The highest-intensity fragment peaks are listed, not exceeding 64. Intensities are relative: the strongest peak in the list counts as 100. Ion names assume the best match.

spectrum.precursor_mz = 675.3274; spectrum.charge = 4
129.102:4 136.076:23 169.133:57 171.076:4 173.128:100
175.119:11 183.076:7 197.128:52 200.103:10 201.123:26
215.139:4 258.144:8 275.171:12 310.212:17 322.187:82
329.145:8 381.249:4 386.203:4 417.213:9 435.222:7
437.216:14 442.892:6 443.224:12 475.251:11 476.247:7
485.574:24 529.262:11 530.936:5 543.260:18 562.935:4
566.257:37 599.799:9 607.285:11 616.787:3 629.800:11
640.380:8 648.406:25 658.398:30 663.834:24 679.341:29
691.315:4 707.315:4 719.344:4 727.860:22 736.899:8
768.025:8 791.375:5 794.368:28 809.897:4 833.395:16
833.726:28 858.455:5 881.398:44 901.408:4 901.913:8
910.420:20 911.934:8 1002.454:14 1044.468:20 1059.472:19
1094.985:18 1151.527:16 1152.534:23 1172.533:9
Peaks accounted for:
m/z 175.119: y1 +R
m/z 322.187: y2 +F
m/z 437.216: y3 +D
m/z 566.257: y4 +E
m/z 679.341: y5 +I
m/z 794.368: y6 +D
m/z 881.398: y7 +S
m/z 1044.468: y8 +Y
m/z 1172.533: y9 +Q
m/z 901.913: y14²⁺
m/z 1002.454: y17²⁺ +GGS
m/z 1059.472: y18²⁺ +N
m/z 1094.985: y19²⁺ +A
m/z 1151.527: y20²⁺ +I
m/z 768.025: y20³⁺
m/z 201.123: b2 +SI
m/z 173.128: a2
m/z 169.133: int PV-CO
m/z 197.128: int PV
m/z 310.212: int IPV
m/z 381.249: int PVIA
m/z 136.076: immonium Y
Best candidate: SIPVIANGGSHDHIQQYSDIEDFR
Reliability: 99%
Formula: C117H176N34O40 | Error: +0.8 ppm | Cleavages seen: 15 of 23 | From protein: tRNA-dihydrouridine(20) synthase [NAD(P)+]-like (DUS2, Q9NX74) | Residues: 208-231

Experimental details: Derived from Homo sapiens. Fragmentation = HCD.